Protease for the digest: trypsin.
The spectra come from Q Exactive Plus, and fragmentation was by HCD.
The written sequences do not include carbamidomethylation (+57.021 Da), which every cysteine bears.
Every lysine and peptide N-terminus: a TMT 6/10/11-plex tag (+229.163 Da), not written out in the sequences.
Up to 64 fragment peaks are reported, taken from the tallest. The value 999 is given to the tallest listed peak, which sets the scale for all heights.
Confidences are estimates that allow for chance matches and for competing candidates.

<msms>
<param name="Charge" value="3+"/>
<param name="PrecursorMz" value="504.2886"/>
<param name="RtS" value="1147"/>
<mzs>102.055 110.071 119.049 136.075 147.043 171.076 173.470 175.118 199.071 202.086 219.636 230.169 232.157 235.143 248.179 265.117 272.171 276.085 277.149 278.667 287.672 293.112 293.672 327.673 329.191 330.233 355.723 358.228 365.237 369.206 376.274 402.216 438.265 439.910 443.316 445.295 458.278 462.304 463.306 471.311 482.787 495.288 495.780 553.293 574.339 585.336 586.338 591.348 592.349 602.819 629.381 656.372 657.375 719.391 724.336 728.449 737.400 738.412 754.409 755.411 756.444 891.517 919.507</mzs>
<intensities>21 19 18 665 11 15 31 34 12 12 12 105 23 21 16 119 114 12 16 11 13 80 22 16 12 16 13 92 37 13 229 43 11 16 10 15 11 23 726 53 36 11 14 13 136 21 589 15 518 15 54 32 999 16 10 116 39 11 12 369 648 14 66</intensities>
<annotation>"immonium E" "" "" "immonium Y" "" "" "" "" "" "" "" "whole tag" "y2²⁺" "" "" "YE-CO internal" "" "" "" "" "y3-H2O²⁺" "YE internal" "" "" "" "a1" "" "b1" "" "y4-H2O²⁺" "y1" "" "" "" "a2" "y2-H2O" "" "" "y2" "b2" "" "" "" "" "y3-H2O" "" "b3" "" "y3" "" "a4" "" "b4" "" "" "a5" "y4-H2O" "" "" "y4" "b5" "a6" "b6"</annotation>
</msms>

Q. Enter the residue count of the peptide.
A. Its length is 9 residues.

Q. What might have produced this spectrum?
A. QLDAVYESK - near certain